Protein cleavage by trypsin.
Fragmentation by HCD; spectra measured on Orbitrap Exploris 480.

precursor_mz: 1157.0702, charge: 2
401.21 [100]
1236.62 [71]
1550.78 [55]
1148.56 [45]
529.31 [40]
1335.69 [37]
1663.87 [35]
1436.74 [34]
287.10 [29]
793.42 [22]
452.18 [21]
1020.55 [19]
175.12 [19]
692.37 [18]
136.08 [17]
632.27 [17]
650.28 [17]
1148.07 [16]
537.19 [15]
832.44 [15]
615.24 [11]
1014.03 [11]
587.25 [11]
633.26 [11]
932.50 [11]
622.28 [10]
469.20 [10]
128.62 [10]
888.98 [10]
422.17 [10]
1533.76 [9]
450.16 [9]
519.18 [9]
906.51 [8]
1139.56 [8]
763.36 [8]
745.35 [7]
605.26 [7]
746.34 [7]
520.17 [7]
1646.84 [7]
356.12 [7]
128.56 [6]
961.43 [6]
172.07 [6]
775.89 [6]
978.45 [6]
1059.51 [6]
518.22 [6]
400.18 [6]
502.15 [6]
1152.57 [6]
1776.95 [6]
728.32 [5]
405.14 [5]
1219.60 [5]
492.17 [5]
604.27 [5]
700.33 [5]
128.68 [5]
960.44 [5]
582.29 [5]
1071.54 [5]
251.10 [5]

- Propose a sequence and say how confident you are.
  GNDYSILNTVSENLTYKPER (secure, 99%)

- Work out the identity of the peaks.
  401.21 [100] y3
1236.62 [71] y10
1550.78 [55] y13
1148.56 [45] precursor-NH3++
529.31 [40] y4
1335.69 [37] y11
1663.87 [35] y14
1436.74 [34] y12
287.10 [29] b3
793.42 [22] y6
452.18 [21] ?
1020.55 [19] y8
175.12 [19] y1
692.37 [18] y5
136.08 [17] immonium Y
632.27 [17] b6-H2O
650.28 [17] b6
1148.07 [16] precursor-H2O++
537.19 [15] b5
832.44 [15] y14++
615.24 [11] ?
1014.03 [11] y17++
587.25 [11] ?
633.26 [11] b6-NH3
932.50 [11] y16++
622.28 [10] a6
469.20 [10] ?
128.62 [10] ?
888.98 [10] y15++
422.17 [10] a4
1533.76 [9] y13-NH3
450.16 [9] b4
519.18 [9] b5-H2O
906.51 [8] y7
1139.56 [8] ?
763.36 [8] b7
745.35 [7] b7-H2O
605.26 [7] ?
746.34 [7] b7-NH3
520.17 [7] b5-NH3
1646.84 [7] y14-NH3
356.12 [7] ?
128.56 [6] ?
961.43 [6] b9-NH3
172.07 [6] b2
775.89 [6] y13++
978.45 [6] b9
1059.51 [6] b10-H2O
518.22 [6] ?
400.18 [6] ?
502.15 [6] ?
1152.57 [6] ?
1776.95 [6] y15
728.32 [5] ?
405.14 [5] ?
1219.60 [5] y10-NH3
492.17 [5] ?
604.27 [5] ?
700.33 [5] ?
128.68 [5] ?
960.44 [5] b9-H2O
582.29 [5] ?
1071.54 [5] y18++
251.10 [5] int. YS